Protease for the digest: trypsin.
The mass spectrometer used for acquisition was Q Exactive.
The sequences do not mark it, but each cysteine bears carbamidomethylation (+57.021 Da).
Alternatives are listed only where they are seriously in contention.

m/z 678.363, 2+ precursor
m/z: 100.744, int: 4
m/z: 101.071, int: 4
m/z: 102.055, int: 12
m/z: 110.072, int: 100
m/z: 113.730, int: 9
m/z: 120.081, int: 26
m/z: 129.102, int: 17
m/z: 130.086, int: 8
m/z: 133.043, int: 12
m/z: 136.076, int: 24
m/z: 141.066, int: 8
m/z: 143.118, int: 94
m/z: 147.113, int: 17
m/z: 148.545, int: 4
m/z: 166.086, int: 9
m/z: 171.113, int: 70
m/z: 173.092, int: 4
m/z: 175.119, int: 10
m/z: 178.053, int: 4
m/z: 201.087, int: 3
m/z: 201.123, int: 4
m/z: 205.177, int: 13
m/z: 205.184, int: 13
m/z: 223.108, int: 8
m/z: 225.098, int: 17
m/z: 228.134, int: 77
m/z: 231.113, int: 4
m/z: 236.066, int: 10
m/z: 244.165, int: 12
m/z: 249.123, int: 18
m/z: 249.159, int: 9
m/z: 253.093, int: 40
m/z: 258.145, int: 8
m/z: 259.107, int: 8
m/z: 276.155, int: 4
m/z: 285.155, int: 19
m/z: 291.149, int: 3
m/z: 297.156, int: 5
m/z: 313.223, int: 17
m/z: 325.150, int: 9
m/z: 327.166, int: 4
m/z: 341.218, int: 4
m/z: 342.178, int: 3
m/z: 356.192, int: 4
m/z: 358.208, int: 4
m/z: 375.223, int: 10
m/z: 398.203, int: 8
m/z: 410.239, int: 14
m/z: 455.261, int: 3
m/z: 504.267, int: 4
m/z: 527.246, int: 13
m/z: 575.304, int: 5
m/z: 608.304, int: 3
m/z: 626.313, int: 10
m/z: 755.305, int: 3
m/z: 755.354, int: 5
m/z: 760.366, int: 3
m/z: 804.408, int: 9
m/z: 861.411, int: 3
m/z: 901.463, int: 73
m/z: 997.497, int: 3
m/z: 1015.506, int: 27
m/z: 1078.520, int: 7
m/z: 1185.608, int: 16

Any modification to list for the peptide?
No.

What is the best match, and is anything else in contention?
AVGLNPTQAEVEK
Probability: 99%

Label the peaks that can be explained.
101.07 is imm Q; 102.06 is imm E; 129.10 is y(1)-H2O; 130.09 is y(1)-NH3; 143.12 is a(2); 147.11 is y(1); 171.11 is b(2); 173.09 is int. AE-CO; 201.09 is int. AE; 228.13 is b(3); 258.15 is y(2)-H2O; 276.16 is y(2); 285.16 is int. GLN; 313.22 is a(4); 327.17 is int. PTQ; 341.22 is b(4); 375.22 is y(3); 398.20 is int. PTQA; 455.26 is b(5); 504.27 is y(4); 527.25 is int. PTQAE; 575.30 is y(5); 626.31 is int. PTQAEV; 804.41 is y(7); 901.46 is y(8); 997.50 is y(9)-H2O; 1015.51 is y(9); 1185.61 is y(11)

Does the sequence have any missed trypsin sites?
None.